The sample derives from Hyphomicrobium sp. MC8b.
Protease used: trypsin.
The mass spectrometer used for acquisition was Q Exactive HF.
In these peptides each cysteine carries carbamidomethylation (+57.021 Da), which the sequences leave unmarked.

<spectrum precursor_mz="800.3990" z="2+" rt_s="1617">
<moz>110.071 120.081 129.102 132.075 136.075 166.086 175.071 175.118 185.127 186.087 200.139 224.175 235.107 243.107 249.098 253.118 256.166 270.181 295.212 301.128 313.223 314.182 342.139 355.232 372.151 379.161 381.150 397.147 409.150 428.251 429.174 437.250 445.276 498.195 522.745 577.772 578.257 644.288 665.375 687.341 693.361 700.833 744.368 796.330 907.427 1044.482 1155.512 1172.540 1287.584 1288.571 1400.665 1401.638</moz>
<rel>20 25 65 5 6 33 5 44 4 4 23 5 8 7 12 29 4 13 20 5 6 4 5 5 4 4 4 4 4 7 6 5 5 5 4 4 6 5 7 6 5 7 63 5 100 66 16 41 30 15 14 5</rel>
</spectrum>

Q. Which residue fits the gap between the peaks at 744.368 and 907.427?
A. Subtraction gives 163.059, which matches the residue mass of tyrosine (Y) (163.063).

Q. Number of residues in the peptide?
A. 13 residues.

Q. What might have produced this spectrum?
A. AKLDQHYGSYYVR, probability 99%

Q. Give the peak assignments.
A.
imm(H): 110.071
imm(Y): 136.075
y1: 175.118
b2: 200.139
b3-H2O: 295.212
internal HY: 301.128
b3: 313.223
internal DQH: 381.150
b4: 428.251
y3: 437.250
y8++: 522.745
y9-H2O++: 577.772
y9-NH3++: 578.257
y10++: 644.288
a6: 665.375
y5: 687.341
b6: 693.361
y11++: 700.833
y6: 744.368
y7: 907.427
y8: 1044.482
y9-NH3: 1155.512
y9: 1172.540
y10: 1287.584
y11: 1400.665

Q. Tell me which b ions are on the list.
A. b2, b3, b4 and b6.

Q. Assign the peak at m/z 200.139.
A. The peak at m/z 200.139 belongs to b2, i.e. the first 2 residues (AK), charge 1+.